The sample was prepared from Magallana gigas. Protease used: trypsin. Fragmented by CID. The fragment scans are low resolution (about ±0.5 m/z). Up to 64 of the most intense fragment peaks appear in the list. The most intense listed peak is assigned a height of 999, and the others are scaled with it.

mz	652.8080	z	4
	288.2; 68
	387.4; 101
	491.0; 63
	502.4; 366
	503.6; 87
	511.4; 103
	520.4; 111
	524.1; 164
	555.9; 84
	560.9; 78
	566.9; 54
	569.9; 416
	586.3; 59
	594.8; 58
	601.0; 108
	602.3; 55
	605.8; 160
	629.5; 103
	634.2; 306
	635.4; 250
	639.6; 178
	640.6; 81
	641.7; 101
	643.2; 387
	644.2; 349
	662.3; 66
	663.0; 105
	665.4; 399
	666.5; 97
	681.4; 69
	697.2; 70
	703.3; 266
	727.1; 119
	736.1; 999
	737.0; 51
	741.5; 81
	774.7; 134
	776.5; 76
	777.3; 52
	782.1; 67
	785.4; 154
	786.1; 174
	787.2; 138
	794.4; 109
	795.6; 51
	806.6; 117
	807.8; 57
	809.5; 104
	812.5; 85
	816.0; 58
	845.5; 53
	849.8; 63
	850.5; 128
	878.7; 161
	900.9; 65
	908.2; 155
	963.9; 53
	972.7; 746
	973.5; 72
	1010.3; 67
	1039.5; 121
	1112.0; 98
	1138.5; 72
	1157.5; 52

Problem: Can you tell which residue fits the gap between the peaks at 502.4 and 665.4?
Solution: The residue matching the gap of 163.0 is tyrosine (Y), residue mass 163.1.

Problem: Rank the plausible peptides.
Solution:
1) KYSDTDVTEVFGKDNDEYDVLR - high

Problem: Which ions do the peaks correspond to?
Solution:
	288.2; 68 [y2]
	387.4; 101 [y3]
	491.0; 63 [?]
	502.4; 366 [y4]
	503.6; 87 [?]
	511.4; 103 [?]
	520.4; 111 [b9++]
	524.1; 164 [y13+++]
	555.9; 84 [?]
	560.9; 78 [?]
	566.9; 54 [?]
	569.9; 416 [b10++ or y9++]
	586.3; 59 [?]
	594.8; 58 [?]
	601.0; 108 [y15+++]
	602.3; 55 [?]
	605.8; 160 [b16+++]
	629.5; 103 [?]
	634.2; 306 [?]
	635.4; 250 [?]
	639.6; 178 [?]
	640.6; 81 [?]
	641.7; 101 [?]
	643.2; 387 [b11++]
	644.2; 349 [?]
	662.3; 66 [y11++]
	663.0; 105 [?]
	665.4; 399 [y5]
	666.5; 97 [y5 isotope]
	681.4; 69 [?]
	697.2; 70 [?]
	703.3; 266 [b18+++]
	727.1; 119 [b13-H2O++ or y12-H2O++]
	736.1; 999 [y12++ or b13++]
	737.0; 51 [?]
	741.5; 81 [b19+++]
	774.7; 134 [b20+++]
	776.5; 76 [?]
	777.3; 52 [?]
	782.1; 67 [?]
	785.4; 154 [y13++]
	786.1; 174 [?]
	787.2; 138 [?]
	794.4; 109 [y6]
	795.6; 51 [y6 isotope]
	806.6; 117 [?]
	807.8; 57 [?]
	809.5; 104 [b7]
	812.5; 85 [b21+++]
	816.0; 58 [?]
	845.5; 53 [?]
	849.8; 63 [?]
	850.5; 128 [?]
	878.7; 161 [?]
	900.9; 65 [?]
	908.2; 155 [b16++]
	963.9; 53 [?]
	972.7; 746 [b17++]
	973.5; 72 [?]
	1010.3; 67 [?]
	1039.5; 121 [b9]
	1112.0; 98 [?]
	1138.5; 72 [?]
	1157.5; 52 [?]

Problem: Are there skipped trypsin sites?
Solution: The enzyme failed to cut after K1 and K13, giving a count of 2.

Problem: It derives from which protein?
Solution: UDP-glucose:glycoprotein glucosyltransferase 1 (A0A8W8IXA6), residues 585 to 606 (shared; other genes: 1).

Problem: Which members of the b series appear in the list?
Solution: b7, b9, b11, b16, b17, b18, b19, b20 and b21.

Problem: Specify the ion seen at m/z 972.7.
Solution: Peak m/z 972.7 -> b17++: the first 17 residues (KYSDTDVTEVFGKDNDE), charge 2+.